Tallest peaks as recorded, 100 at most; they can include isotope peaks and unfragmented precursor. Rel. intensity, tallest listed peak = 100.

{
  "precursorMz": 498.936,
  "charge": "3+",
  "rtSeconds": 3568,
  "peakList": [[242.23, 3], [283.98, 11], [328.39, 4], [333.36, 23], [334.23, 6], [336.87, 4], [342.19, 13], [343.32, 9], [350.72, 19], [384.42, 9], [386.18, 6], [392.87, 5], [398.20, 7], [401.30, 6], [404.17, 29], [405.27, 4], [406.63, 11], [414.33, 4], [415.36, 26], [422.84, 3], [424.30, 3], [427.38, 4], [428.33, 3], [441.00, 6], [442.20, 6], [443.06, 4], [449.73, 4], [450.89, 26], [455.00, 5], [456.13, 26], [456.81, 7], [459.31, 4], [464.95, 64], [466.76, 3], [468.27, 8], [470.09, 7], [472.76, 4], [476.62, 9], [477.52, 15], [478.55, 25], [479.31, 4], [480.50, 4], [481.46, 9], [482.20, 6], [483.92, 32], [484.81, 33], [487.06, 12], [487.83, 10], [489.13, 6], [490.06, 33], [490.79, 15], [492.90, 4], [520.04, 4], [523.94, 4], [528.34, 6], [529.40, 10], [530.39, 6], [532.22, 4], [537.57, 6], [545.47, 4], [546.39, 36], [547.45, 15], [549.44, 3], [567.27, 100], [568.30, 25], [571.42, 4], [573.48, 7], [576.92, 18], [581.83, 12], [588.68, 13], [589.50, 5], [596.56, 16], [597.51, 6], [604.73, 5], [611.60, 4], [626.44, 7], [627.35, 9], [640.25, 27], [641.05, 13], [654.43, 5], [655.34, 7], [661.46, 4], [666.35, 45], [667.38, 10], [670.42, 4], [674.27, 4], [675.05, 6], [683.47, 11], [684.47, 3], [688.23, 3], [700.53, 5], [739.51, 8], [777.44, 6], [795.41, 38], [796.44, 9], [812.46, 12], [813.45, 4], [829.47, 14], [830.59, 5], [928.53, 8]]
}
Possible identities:
1. KITWK[Carbamyl]EVYAGEK - 90%
Monoisotopic mass: 1493.7878 Da
Matched intensity: 45%
Bonds covered: 8 of 11
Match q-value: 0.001
Protein match: Isocitrate dehydrogenase [NADP] (icd, P39126)
Residues: 55-66
Organism: Bacillus subtilis
Neutral mass: 1493.786 Da
Labelled peaks:
m/z 404.17: y4
m/z 567.27: y5
m/z 666.35: y6
m/z 795.41: y7
m/z 398.20: y7++
m/z 483.92: y8++
m/z 576.92: y9++
m/z 627.35: y10++
m/z 242.23: b2
m/z 529.40: b4
m/z 350.72: b5++
m/z 829.47: b6
m/z 415.36: b6++
m/z 928.53: b7
m/z 464.95: b7++
m/z 546.39: b8++
m/z 581.83: b9++
m/z 386.18: y4-H2O
m/z 405.27: y4 isotope
m/z 568.30: y5 isotope
m/z 667.38: y6 isotope
m/z 796.44: y7 isotope
m/z 830.59: b6 isotope

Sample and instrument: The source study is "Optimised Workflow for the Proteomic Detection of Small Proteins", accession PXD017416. Biological source: Bacillus subtilis subsp. subtilis str. 168. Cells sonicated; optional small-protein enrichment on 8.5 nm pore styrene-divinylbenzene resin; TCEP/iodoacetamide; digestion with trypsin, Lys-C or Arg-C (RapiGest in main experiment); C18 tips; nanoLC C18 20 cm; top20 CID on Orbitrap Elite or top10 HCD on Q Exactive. Conditions of this sample: strain: 168 trp+; material: cells; extract: Lys-C digest; method: LTQ Orbitrap Elite, CID. The peptides result from digestion with trypsin. The experiment used CID for fragmentation. Fragments were measured at unit resolution, so match them within 0.5 m/z.